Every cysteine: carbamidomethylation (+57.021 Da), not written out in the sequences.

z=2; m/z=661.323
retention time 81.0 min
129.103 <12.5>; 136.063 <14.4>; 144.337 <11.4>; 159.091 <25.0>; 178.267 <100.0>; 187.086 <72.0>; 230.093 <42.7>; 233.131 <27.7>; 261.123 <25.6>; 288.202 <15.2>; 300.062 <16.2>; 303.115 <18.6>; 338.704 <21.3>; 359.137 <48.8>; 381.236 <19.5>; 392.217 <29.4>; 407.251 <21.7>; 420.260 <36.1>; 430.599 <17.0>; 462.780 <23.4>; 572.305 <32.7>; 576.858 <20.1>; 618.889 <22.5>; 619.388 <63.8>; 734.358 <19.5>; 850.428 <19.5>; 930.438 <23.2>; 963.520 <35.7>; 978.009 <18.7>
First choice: [Carbamyl]-WELSKDQPYL, 40%; or none of these, 60%
Precursor neutral mass: 1320.631 Da
Assigned peaks: {"b2": 359.14, "b1": 230.09, "y8": 963.52, "y3": 392.22, "Imm-W": 159.09, "b7": 930.44, "y7": 850.43}

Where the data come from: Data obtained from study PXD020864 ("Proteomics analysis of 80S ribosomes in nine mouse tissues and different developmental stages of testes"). Sample source (organism): Mus musculus. Sample details: material: kidney; time: adult; extract: 80S ribosome (monosome) proteins. Enzyme: trypsin. MS instrument: Orbitrap Fusion Lumos | fragmentation: HCD.